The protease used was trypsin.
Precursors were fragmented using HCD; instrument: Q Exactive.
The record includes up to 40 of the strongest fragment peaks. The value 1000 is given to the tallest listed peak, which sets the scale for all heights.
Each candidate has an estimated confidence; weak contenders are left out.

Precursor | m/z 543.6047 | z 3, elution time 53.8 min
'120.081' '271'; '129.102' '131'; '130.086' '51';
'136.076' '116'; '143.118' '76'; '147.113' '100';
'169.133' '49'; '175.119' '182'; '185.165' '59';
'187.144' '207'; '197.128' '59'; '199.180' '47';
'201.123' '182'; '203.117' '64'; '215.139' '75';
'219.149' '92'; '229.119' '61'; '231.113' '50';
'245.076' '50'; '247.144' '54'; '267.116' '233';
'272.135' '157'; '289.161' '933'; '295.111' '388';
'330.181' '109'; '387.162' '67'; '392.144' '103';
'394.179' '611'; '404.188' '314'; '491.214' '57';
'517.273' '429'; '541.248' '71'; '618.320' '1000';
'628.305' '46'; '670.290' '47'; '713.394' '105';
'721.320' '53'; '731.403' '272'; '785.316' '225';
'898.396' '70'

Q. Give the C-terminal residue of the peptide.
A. Arginine, symbol R.

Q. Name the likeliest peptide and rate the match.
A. M[+15.9949]FVFEDILTLDNR (near certain, 99%)

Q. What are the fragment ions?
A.
mz,ion
618.32,y5
289.16,y2
394.18,b3
517.27,y4
295.11,b2
404.19,y3
731.40,y6
120.08,Imm-F
267.12,a2
785.32,b6
187.14,int LT-CO
175.12,y1
201.12,int DI-CO
272.14,y2-NH3
330.18,b3-CH4SO
713.39,y6-H2O
392.14,int FED
219.15,int FV-CO
215.14,int LT
541.25,b4
898.40,b7
387.16,y3-NH3
229.12,int DI
197.13,int LT-H2O
491.21,int VFED
247.14,int FV
721.32,b6-CH4SO
245.08,int ED
231.11,b2-CH4SO
670.29,b5

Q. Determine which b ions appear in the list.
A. b2, b3, b4, b5, b6 and b7.

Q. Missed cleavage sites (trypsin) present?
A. Count: 0.

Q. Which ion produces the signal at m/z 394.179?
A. Identity of m/z 394.179: b3 - the first 3 residues (MFV), charge 1+.

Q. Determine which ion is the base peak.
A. That peak, m/z 618.320, is y5: the last 5 residues (TLDNR), charge 1+.